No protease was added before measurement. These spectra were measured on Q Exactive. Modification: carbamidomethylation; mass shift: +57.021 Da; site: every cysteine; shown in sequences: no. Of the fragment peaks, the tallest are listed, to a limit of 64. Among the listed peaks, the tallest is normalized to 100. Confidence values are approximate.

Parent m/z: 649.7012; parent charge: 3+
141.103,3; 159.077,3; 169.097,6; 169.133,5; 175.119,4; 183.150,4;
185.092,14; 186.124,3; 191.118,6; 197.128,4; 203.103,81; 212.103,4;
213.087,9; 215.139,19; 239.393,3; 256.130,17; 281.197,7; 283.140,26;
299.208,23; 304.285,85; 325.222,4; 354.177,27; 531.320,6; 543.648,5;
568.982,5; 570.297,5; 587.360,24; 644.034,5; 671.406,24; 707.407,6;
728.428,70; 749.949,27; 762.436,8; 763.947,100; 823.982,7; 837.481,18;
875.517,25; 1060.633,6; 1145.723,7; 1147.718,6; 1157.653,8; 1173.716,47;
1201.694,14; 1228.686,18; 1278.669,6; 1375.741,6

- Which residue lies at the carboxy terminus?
  P, proline.

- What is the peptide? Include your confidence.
    KGIPVYRFVLPANAFASP [almost certain]

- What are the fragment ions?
  b3-H2O 2+ 141.103
int. AS 159.077
b2-NH3 169.097
int. PV-CO 169.133
y2-H2O 185.092
b2 186.124
int. PV 197.128
y2 203.103
y3-H2O 256.130
b3-H2O 281.197
int. PAN 283.140
b3 299.208
int. PANA 354.177
b10 2+ 587.360
b12 2+ 671.406
b13 2+ 728.428
int. PVYRFV 762.436
b14 2+ 763.947
b15 2+ 837.481
b9 1060.633
a10 1145.723
b10 1173.716

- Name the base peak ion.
  Identity of m/z 763.947: b14 2+ - the first 14 residues (KGIPVYRFVLPANA), charge 2+.

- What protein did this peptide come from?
  Platelet glycoprotein 4 (Cd36, Q08857, Mus musculus), residues 286 to 303.

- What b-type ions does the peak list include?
  b2, b3, b9, b10, b12, b13, b14 and b15.

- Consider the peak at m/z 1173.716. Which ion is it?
  What appears at m/z 1173.716 is b10, namely the first 10 residues (KGIPVYRFVL), charge 1+.